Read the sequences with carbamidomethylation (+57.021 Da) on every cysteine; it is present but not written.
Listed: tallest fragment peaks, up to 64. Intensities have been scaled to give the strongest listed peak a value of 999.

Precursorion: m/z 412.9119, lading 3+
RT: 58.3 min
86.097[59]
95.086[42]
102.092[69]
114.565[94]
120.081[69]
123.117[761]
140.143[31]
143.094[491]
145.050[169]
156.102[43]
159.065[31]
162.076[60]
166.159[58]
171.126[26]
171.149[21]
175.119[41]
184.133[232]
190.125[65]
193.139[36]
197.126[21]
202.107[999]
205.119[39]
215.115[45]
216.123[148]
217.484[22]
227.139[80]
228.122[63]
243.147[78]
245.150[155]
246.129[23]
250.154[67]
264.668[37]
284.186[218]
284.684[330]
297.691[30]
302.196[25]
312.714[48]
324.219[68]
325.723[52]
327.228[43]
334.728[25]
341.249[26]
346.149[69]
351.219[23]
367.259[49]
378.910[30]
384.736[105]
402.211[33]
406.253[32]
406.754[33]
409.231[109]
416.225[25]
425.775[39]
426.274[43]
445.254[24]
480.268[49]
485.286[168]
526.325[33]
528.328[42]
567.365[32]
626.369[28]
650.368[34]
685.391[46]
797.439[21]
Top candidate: QLVVFGLAPHR, 90%
Formula: C58H93N17O13
Calculated mass: 1235.7139 Da
Precursor mass error: -0.0 ppm
Bond coverage: 5 of 10
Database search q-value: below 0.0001
Peak annotations: y1 +R = 175.119; y3 +PH = 409.231; y3²⁺ = 205.119; y4 +A = 480.268; y6 +GL = 650.368; y7 +F = 797.439; b6-H2O = 626.369; Imm-L/I = 86.097; Imm-F = 120.081

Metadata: The sample was obtained from Ectocarpus siliculosus. Recorded for this sample: strain: Ec32; material: histones from isolated nuclei; extract: acid-extracted histones, SDS-PAGE gel band, protease digest. Peptides were generated by digestion with trypsin. The measurements used Q Exactive HF-X as the mass spectrometer and HCD for fragmentation.